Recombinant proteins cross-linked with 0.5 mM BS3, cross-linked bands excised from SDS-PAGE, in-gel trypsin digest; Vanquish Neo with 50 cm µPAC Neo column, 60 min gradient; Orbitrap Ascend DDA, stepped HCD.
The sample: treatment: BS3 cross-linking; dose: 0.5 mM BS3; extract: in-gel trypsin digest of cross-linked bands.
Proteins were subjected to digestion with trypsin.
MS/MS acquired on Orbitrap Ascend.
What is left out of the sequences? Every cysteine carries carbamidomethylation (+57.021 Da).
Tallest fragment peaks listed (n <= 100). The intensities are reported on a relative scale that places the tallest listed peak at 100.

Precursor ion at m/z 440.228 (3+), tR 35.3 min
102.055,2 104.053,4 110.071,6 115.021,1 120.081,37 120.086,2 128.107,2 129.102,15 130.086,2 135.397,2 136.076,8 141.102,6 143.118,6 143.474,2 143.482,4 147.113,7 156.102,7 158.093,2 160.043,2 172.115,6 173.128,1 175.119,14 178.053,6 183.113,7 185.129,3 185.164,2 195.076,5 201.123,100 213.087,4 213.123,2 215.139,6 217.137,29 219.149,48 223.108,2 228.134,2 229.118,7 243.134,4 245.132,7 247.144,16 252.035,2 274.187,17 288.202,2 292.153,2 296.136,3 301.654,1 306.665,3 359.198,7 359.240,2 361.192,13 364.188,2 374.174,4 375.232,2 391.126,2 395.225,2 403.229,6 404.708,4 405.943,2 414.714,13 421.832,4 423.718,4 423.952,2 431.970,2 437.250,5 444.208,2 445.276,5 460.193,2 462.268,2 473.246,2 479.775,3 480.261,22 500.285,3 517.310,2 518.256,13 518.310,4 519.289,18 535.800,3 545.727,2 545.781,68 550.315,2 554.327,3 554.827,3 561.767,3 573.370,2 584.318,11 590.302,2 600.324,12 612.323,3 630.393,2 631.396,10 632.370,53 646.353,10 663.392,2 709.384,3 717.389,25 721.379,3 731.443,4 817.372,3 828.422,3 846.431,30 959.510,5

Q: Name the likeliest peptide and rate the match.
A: DIMLEAKDEVR
Confidence: secure

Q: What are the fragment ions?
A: 175.119 (y1), 274.187 (y2), 403.229 (y3), 518.256 (y4), 646.353 (y5), 717.389 (y6), 359.198 (y6^2+), 846.431 (y7), 423.718 (y7^2+), 959.510 (y8), 480.261 (y8^2+), 545.781 (y9^2+), 364.188 (y9^3+), 229.118 (b2), 473.246 (b4), 158.093 (y1-17), 828.422 (y7-18), 414.714 (y7-18^2+), 201.123 (a2), 215.139 (LE-28 internal), 217.137 (IM-28 internal), 243.134 (LE internal), 245.132 (IM internal), 374.174 (MLE internal), 444.208 (EAKD internal), 102.055 (E immonium), 104.053 (M immonium)